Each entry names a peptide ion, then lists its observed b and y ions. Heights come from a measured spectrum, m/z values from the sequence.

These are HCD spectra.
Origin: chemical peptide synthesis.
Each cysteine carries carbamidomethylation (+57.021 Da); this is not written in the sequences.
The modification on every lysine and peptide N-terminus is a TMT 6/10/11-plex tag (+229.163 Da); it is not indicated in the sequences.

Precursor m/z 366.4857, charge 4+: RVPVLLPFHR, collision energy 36
156.593	60	y2++
175.119	599	y1
193.639	100	b1++
243.174	110	b2++
278.653	100	y4++
291.700	290	b3++
312.178	480	y2
341.234	979	b4++
386.271	70	b1
397.776	999	b5++
454.318	290	b6++
459.246	519	y3
485.340	30	b2
502.845	20	b7++
556.299	619	y4
582.393	30	b3
669.383	20	y5
681.461	340	b4
782.467	10	y6
794.545	240	b5

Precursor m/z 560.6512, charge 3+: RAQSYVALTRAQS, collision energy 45
106.050	103	y1
193.639	155	b1++
229.158	69	b2++
234.108	34	y2
293.187	121	b3++
305.146	17	y3
336.703	293	b4++
386.271	86	b1
418.235	500	b5++
457.308	241	b2
461.247	86	y4
467.769	620	b6++
503.288	999	b7++
559.830	241	b8++
562.294	310	y5
585.367	34	b3
610.353	121	b9++
672.399	172	b4
675.378	379	y6
746.416	792	y7
835.462	207	b5
845.484	276	y8
934.531	86	b6
1005.568	138	b7
1008.547	86	y9
1095.579	52	y10
1118.652	17	b8

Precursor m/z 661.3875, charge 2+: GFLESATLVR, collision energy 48
175.119	999	y1
274.187	120	y2
287.192	370	b1
387.271	50	y3
434.260	380	b2
488.319	30	y4
547.344	250	b3
559.356	30	y5
646.388	100	y6
676.387	300	b4
763.419	240	b5
775.431	30	y7
834.456	130	b6
888.515	20	y8
935.504	60	b7